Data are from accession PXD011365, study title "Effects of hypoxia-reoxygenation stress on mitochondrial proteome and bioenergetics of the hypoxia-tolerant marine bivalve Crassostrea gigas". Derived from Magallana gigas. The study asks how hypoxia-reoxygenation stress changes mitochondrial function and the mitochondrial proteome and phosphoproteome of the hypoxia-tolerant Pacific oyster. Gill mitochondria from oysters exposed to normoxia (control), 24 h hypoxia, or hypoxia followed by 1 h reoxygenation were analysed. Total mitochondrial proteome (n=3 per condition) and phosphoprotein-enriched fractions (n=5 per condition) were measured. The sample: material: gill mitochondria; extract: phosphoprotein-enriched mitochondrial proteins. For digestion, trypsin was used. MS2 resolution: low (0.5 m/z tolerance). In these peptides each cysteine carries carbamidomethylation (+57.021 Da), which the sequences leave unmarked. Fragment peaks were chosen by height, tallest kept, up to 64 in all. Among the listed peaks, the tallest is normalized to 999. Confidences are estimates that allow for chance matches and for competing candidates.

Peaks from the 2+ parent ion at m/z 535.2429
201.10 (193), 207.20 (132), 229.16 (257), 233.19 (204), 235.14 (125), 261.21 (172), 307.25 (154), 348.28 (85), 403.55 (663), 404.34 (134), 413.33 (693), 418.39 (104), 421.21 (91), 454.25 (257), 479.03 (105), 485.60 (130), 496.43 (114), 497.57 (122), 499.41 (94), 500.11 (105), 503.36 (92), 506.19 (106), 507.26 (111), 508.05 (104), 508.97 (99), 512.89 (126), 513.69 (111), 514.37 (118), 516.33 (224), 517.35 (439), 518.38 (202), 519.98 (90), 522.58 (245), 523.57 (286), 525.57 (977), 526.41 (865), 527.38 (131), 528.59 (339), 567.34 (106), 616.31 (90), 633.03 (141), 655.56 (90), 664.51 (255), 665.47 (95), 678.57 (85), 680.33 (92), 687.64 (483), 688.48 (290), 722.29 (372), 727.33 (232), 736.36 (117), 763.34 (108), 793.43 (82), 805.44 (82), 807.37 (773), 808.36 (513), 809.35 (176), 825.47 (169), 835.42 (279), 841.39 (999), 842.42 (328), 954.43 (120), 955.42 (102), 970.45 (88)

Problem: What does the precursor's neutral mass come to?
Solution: 1068.471 Da, i.e. (m/z − 1.00728) × 2.

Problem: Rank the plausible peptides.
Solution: VENCLFCK - 0.99

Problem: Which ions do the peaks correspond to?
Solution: 841.39 y6 | 842.42 y6 M+1 | 454.25 y3 | 229.16 b2 | 727.33 y5 | 201.10 a2 | 307.25 y2 | 763.34 b6 | 567.34 y4 | 503.36 b4 | 421.21 y6^2 | 616.31 b5 | 970.45 y7

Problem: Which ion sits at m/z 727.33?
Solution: Ion y5 is the peak at m/z 727.33: the last 5 residues (CLFCK), charge 1+.

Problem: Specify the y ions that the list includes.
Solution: y2, y3, y4, y5, y6 and y7.

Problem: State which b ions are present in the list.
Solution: b2, b4, b5 and b6.